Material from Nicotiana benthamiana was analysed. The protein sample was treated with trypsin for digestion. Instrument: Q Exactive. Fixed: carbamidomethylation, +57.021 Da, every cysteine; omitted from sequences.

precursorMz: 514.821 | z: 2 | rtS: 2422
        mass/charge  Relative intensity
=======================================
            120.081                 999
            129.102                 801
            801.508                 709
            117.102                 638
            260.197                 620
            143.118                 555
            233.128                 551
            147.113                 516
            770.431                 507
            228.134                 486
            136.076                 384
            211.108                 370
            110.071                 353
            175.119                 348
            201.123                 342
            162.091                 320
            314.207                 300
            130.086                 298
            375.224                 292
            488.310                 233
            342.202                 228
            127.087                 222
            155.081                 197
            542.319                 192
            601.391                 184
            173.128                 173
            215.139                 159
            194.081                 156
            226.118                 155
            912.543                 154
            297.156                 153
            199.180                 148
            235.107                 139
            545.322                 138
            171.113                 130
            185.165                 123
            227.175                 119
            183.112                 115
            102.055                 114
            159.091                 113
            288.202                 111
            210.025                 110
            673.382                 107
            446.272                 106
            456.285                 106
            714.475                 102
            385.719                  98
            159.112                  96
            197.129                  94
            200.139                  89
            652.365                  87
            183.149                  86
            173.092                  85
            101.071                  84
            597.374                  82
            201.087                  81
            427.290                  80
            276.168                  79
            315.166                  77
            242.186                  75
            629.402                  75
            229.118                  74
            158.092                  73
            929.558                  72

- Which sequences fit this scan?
  1. VQSLLIDIK	0.99

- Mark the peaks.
  y1-H2O: 129.102
y7: 801.508
y2: 260.197
y1: 147.113
b2: 228.134
b2-NH3: 211.108
int SLL: 314.207
y1-NH3: 130.086
y3: 375.224
y4: 488.310
int LID: 342.202
y5: 601.391
y8-NH3: 912.543
b3-H2O: 297.156
y8-H2O(2+): 456.285
y6: 714.475
a2: 200.139
imm(Q): 101.071
int SLLI: 427.290
b3: 315.166
y2-H2O: 242.186
y8: 929.558

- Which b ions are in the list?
  b2 and b3.

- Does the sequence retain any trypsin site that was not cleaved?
  Zero.

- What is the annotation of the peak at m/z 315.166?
  The identity of the m/z 315.166 peak is b3: the first 3 residues (VQS), charge 1+.